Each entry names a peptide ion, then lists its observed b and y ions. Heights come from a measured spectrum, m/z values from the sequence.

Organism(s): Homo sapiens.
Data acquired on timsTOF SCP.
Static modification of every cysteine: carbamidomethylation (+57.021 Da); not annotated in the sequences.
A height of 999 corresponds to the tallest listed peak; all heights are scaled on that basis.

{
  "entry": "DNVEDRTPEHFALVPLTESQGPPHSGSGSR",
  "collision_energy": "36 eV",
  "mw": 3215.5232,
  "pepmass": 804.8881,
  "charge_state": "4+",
  "ms2": [[392.688, 848, "y8^2"], [469.726, 999, "y10^2"], [670.797, 313, "b11^2"], [692.316, 124, "y14^2"], [706.315, 648, "b12^2"], [762.857, 529, "b13^2"], [784.370, 227, "y8"], [797.384, 589, "y16^2"], [812.392, 486, "b14^2"], [967.984, 529, "b17^2"]]
}

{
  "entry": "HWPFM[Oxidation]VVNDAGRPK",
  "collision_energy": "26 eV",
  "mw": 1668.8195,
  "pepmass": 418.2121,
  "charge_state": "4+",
  "ms2": [[244.166, 422, "y2"], [264.666, 505, "y5^2"], [322.180, 602, "y6^2"], [324.146, 716, "b2"], [358.155, 278, "b5^2"], [379.201, 767, "y7^2"], [400.267, 546, "y3"], [421.198, 953, "b3"], [457.288, 942, "y4"], [514.245, 155, "b8^2"], [528.325, 767, "y5"], [568.267, 510, "b4"], [625.322, 458, "y11^2"], [643.352, 469, "y6"], [715.302, 448, "b5"], [757.395, 999, "y7"], [856.464, 484, "y8"], [955.532, 448, "y9"]]
}

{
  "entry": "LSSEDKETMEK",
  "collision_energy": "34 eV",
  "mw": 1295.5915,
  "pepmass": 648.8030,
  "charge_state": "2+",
  "ms2": [[276.155, 746, "y2"], [288.155, 596, "b3"], [407.196, 704, "y3"], [417.198, 999, "b4"], [508.244, 867, "y4"], [532.225, 559, "b5"], [637.286, 752, "y5"], [660.320, 559, "b6"], [765.381, 849, "y6"], [789.362, 614, "b7"], [880.408, 523, "y7"], [890.410, 710, "b8"], [1009.451, 367, "y8"], [1021.451, 608, "b9"], [1096.483, 385, "y9"], [1150.493, 445, "b10"], [1183.515, 331, "y10"]]
}

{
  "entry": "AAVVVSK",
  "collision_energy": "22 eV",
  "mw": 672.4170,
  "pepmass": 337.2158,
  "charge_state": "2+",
  "ms2": [[234.145, 525, "y2"], [333.213, 855, "y3"], [432.282, 999, "y4"], [531.350, 999, "y5"], [602.387, 830, "y6"]]
}

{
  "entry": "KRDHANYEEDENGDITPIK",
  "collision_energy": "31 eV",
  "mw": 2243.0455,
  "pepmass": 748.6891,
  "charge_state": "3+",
  "ms2": [[357.250, 504, "y3"], [443.220, 999, "b7^2"], [458.297, 365, "y4"], [507.741, 956, "b8^2"], [537.289, 660, "b4"], [608.326, 269, "b5"], [629.776, 764, "b10^2"], [694.297, 903, "b11^2"], [743.430, 200, "y7"], [751.319, 773, "b12^2"], [857.473, 695, "y8"], [986.515, 686, "y9"], [1014.475, 747, "b8"], [1049.477, 912, "b18^2"], [1101.542, 634, "y10"], [1387.587, 382, "b11"]]
}

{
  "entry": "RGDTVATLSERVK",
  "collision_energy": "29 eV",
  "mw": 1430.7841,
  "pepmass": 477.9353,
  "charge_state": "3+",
  "ms2": [[300.659, 269, "b6^2"], [309.682, 223, "y5^2"], [329.157, 252, "b3"], [351.182, 238, "b7^2"], [366.224, 354, "y6^2"], [402.282, 184, "y3"], [416.748, 149, "y7^2"], [430.204, 550, "b4"], [452.267, 271, "y8^2"], [529.273, 412, "b5"], [531.325, 254, "y4"], [593.812, 228, "b11^2"], [600.310, 341, "b6"], [618.357, 999, "y5"], [701.358, 207, "b7"], [731.441, 143, "y6"], [814.442, 81, "b8"], [832.489, 221, "y7"], [903.526, 207, "y8"]]
}

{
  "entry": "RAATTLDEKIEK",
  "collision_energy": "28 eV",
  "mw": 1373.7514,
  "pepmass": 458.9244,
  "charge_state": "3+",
  "ms2": [[259.171, 276, "y4^2"], [276.155, 357, "y2"], [299.183, 156, "b3"], [323.692, 240, "y5^2"], [381.206, 311, "y6^2"], [389.239, 300, "y3"], [400.230, 484, "b4"], [437.748, 218, "y7^2"], [501.278, 999, "b5"], [517.334, 347, "y4"], [550.309, 280, "b10^2"], [609.832, 319, "y11^2"], [614.362, 213, "b6"], [614.830, 254, "b11^2"], [646.377, 458, "y5"], [729.389, 728, "b7"], [761.404, 345, "y6"], [858.432, 376, "b8"], [874.488, 160, "y7"]]
}

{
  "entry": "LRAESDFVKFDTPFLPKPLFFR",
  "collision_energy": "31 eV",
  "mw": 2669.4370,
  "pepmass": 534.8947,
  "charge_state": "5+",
  "ms2": [[270.192, 460, "b2"], [336.669, 933, "b6^2"], [340.200, 204, "y5^2"], [341.230, 697, "b3"], [452.774, 677, "y7^2"], [459.738, 782, "b8^2"], [469.256, 585, "y3"], [470.272, 519, "b4"], [509.316, 677, "y8^2"], [557.304, 638, "b5"], [582.340, 513, "y4"], [582.850, 999, "y9^2"], [597.319, 855, "b10^2"], [631.376, 565, "y10^2"], [654.833, 795, "b11^2"], [672.331, 309, "b6"], [679.393, 638, "y5"], [807.488, 302, "y6"], [819.400, 348, "b7"], [904.540, 368, "y7"], [918.468, 447, "b8"], [1046.563, 624, "b9"]]
}

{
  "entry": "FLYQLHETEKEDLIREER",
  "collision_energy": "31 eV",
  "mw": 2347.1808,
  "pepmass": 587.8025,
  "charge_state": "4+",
  "ms2": [[261.160, 702, "b2"], [304.162, 411, "y2"], [408.240, 822, "y6^2"], [424.223, 354, "b3"], [433.204, 617, "y3"], [465.754, 999, "y7^2"], [530.275, 257, "y8^2"], [581.282, 417, "b9^2"], [594.323, 628, "y9^2"], [709.368, 440, "y11^2"], [709.851, 548, "b11^2"], [773.889, 508, "y12^2"], [815.473, 274, "y6"], [842.418, 742, "y13^2"], [898.961, 400, "y14^2"], [962.990, 457, "y15^2"]]
}

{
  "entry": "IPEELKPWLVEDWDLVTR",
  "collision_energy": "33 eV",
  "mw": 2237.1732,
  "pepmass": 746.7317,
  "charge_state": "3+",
  "ms2": [[276.167, 516, "y2"], [375.235, 694, "y3"], [469.229, 312, "b4"], [488.319, 375, "y4"], [497.274, 452, "b8^2"], [553.816, 999, "b9^2"], [566.785, 407, "y9^2"], [582.313, 369, "b5"], [603.346, 942, "y5"], [603.350, 554, "b10^2"], [667.871, 744, "b11^2"], [725.385, 344, "b12^2"], [764.893, 700, "y12^2"], [789.425, 872, "y6"], [818.424, 636, "b13^2"], [828.941, 191, "y13^2"], [904.452, 267, "y7"], [993.540, 280, "b8"], [1014.525, 687, "y16^2"], [1033.495, 675, "y8"], [1063.052, 694, "y17^2"], [1132.563, 280, "y9"]]
}

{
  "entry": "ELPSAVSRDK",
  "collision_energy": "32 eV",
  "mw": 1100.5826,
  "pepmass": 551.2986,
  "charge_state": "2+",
  "ms2": [[418.241, 428, "y3"], [505.273, 300, "y4"], [604.341, 256, "y5"], [675.378, 999, "y6"], [762.410, 600, "y7"], [859.463, 689, "y8"], [955.484, 340, "b9"]]
}

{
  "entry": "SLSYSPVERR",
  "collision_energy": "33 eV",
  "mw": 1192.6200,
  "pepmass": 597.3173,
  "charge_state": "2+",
  "ms2": [[331.220, 700, "y2"], [559.331, 632, "y4"], [656.384, 919, "y5"], [743.416, 861, "y6"], [906.479, 655, "y7"], [993.511, 425, "y8"], [1019.516, 999, "b9"]]
}